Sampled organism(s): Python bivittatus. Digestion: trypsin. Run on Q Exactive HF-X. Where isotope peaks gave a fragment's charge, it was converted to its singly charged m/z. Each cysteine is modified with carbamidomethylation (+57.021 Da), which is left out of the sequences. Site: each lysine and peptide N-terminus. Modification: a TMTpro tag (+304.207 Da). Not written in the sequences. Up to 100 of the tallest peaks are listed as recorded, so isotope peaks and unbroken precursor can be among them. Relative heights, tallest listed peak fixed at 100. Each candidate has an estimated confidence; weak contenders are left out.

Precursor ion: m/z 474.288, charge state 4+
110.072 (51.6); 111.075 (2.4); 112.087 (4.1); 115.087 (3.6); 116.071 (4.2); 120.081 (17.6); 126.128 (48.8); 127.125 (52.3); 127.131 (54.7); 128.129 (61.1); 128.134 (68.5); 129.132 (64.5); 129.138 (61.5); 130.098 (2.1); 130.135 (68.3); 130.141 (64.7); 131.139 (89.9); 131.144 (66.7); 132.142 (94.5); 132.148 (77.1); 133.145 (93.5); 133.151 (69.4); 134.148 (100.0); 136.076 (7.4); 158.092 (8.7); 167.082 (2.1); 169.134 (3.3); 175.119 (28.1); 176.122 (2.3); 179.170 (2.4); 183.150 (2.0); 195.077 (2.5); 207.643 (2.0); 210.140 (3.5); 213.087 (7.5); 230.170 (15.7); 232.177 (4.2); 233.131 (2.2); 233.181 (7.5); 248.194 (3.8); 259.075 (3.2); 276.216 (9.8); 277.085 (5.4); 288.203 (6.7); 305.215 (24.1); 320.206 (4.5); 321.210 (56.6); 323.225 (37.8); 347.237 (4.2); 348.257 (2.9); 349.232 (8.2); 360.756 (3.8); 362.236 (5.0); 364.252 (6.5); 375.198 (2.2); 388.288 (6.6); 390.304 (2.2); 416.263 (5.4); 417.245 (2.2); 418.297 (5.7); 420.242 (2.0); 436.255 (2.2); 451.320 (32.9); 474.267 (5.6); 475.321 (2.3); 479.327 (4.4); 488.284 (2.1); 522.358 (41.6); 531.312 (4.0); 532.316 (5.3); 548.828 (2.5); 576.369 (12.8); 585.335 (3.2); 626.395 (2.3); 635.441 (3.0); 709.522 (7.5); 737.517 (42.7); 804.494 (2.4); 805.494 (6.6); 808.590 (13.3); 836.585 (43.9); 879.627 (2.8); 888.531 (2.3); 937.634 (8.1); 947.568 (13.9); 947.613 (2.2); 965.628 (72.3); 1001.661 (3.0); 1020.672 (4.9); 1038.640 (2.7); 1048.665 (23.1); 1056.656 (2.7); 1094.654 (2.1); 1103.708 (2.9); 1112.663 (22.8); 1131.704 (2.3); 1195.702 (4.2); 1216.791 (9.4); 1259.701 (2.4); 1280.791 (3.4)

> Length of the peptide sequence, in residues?
Number of residues: 8.

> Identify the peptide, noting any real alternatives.
KVEM(+15.99)M(+15.99)IAK
Assignment confidence: 99%

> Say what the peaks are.
126.128 reporter ion, 127.125 reporter ion, 127.131 reporter ion, 128.129 reporter ion, 128.134 reporter ion, 129.132 reporter ion, 129.138 reporter ion, 130.135 reporter ion, 130.141 reporter ion, 131.139 reporter ion, 131.144 reporter ion, 132.142 reporter ion, 132.148 reporter ion, 133.145 reporter ion, 133.151 reporter ion, 134.148 reporter ion, 233.131 y5 4+, 305.215 intact tag, 451.320 y1, 522.358 y2, 635.441 y3, 709.522 a1, 737.517 b1, 808.590 a2, 836.585 b2, 937.634 a3, 947.568 prec 2+, 947.613 b3-H2O, 965.628 b3, 1048.665 b4-CH4SO, 1094.654 b4-H2O, 1112.663 b4, 1195.702 b5-CH4SO, 1259.701 b5